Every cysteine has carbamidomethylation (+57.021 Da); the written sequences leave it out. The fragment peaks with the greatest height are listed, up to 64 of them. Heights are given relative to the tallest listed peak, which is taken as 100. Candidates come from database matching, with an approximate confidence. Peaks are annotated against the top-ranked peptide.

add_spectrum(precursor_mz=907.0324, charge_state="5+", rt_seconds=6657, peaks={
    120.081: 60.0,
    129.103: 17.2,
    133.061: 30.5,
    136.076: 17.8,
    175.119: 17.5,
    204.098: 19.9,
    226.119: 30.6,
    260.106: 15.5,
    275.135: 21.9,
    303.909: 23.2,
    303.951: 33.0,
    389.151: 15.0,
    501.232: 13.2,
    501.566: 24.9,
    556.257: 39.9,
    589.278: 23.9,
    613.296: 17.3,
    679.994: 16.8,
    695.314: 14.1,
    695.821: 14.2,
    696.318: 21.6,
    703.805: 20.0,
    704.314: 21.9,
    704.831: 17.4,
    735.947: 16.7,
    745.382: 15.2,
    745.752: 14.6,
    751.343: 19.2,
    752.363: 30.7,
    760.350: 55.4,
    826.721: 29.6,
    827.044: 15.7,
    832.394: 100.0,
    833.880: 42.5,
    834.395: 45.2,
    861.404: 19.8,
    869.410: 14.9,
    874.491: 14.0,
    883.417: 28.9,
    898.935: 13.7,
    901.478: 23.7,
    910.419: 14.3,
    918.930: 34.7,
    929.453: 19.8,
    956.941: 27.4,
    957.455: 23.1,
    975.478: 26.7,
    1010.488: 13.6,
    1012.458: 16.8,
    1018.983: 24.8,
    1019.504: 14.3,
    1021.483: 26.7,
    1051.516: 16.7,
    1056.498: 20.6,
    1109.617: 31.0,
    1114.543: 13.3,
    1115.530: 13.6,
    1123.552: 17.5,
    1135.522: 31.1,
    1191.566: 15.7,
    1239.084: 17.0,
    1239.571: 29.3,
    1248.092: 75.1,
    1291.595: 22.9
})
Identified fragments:
mz,ion
175.119,y1
929.453,y7
956.941,y16++
1056.498,y18++
1135.522,y20++
1248.092,y22++
832.394,y22+++
1291.595,y23++
861.404,y23+++
703.805,b12++
760.350,b13++
833.880,b14++
556.257,b14+++
883.417,b15++
589.278,b15+++
918.930,b16++
975.478,b17++
1018.983,b18++
1012.458,y17-NH3++
1239.084,y22-H2O++
1239.571,y22-NH3++
751.343,b13-H2O++
910.419,b16-NH3++
1010.488,b18-NH3++
226.119,int(PQ)
120.081,F immonium
136.076,Y immonium
First choice: RSSDCMKDDPITLFVALSPQGTAQGELFLDDGHTFNYQTR (confidence 90%)
Theoretical neutral mass: 4530.1220 Da | Matched intensity: 53% | Cleavages seen: 12 of 39 | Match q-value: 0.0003 | Species: Mus musculus

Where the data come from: The sample originates from Mus musculus. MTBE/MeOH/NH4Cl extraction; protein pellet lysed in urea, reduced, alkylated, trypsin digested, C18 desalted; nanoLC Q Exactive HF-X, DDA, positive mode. Recorded for this sample: genotype: wild type; health: healthy. Digestion enzyme: trypsin. Run on Q Exactive HF-X, fragmented with HCD.